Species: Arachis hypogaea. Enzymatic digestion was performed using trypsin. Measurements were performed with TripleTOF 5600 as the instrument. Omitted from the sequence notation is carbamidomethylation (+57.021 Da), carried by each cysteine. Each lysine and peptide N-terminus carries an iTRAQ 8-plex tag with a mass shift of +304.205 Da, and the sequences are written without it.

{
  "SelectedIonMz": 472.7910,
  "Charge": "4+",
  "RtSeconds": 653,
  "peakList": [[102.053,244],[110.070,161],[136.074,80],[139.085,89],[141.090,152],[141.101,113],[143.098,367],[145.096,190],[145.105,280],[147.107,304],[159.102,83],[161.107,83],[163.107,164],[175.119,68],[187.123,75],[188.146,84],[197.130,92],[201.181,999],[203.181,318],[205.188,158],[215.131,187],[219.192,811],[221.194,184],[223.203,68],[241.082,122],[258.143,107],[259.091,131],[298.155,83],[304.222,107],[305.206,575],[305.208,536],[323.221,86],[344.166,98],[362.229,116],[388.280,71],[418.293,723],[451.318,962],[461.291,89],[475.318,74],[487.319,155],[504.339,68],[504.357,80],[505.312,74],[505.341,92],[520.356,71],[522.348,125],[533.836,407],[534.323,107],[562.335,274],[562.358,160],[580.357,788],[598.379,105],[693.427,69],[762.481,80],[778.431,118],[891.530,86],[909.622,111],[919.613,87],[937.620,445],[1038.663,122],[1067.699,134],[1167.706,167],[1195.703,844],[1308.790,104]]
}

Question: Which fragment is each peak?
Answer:
102.053	imm. E
305.208	tag ion
418.293	b1
451.318	y1
487.319	b2-H2O
533.836	b4^2
580.357	y2
909.622	a3
919.613	b3-H2O
937.620	b3
1167.706	a5
1195.703	b5
1308.790	b6

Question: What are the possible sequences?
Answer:
1) LSKEEIEK (confidence 99%)

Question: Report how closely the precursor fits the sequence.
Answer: The calculated m/z is 472.7934, so the error is -5.1 ppm.

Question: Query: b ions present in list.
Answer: b1, b3, b4, b5 and b6.